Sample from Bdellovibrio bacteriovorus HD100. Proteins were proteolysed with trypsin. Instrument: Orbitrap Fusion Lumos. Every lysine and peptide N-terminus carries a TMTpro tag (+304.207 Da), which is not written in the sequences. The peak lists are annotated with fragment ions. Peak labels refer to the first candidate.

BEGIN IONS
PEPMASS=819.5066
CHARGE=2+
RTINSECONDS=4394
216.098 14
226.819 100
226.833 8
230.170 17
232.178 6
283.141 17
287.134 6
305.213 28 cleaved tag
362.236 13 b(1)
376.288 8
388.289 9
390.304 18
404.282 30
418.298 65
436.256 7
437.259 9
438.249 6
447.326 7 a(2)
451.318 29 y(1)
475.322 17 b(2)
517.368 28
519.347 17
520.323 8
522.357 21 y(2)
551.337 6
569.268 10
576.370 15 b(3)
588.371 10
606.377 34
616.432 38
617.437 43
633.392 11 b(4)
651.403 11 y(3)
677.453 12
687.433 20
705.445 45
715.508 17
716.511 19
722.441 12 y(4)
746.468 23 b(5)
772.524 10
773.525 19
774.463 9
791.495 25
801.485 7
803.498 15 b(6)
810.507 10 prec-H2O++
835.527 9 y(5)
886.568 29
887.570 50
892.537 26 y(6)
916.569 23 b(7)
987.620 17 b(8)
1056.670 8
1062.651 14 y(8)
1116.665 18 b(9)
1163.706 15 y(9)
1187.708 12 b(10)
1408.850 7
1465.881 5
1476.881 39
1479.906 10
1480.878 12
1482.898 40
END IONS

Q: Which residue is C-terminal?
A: K, that is, lysine.

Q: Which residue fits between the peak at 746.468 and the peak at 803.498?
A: Gap of 57.030 observed, consistent with residue mass 57.021 for glycine (G).

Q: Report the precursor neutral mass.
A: First m/z − 1.00728, then × 2: 1636.999 Da.

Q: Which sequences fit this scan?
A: GLTGLGLAEAK
How sure: 99%
Close rivals: none

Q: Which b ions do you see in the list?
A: b1, b2, b3, b4, b5, b6, b7, b8, b9 and b10.

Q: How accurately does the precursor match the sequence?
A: Taking 819.5077 as the calculated m/z, the error equals -1.4 ppm.